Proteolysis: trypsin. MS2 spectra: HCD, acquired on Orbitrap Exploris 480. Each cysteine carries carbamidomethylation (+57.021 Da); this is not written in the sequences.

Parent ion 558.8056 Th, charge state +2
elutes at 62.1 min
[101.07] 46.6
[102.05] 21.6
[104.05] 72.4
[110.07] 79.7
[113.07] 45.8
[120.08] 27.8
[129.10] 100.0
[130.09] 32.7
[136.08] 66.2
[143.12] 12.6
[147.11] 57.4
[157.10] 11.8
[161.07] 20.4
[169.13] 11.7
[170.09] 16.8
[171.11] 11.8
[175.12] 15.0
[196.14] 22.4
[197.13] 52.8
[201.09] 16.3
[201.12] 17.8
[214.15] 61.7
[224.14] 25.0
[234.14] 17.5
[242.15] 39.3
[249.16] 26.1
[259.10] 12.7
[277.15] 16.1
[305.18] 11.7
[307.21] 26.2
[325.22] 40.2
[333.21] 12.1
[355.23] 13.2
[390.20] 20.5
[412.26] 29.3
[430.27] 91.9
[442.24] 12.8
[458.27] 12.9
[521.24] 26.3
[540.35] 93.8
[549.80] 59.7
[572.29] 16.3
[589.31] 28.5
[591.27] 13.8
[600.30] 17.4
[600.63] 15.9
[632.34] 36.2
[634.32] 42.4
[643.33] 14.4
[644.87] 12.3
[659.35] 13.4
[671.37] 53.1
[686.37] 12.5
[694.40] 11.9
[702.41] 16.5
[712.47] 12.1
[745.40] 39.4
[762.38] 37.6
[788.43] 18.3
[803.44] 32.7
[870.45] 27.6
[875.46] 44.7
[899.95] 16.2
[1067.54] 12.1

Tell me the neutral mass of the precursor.
It is 1115.597 Da, since (m/z − 1.00728) × 2 gives that value.

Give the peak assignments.
y1 +K 147.11 | y3 +NE 390.20 | y4 +M 521.24 | y5 +L 634.32 | y6 +Q 762.38 | y7 +I 875.46 | b2 +QL 242.15 | b3 +I 355.23 | y1-H2O 129.10 | y1-NH3 130.09 | b2-H2O 224.14 | a1 101.07 | a2 214.15 | p-H2O++ 549.80 | imm(E) 102.05 | imm(M) 104.05

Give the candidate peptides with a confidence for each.
QLIQLMNEK - 0.99
Likely co-fragmented peptide: QLMQSGGGLTIFHGTK/3 at m/z 558.96, with y3 305.18 | y4 442.24 | y5 589.31 | y7 803.44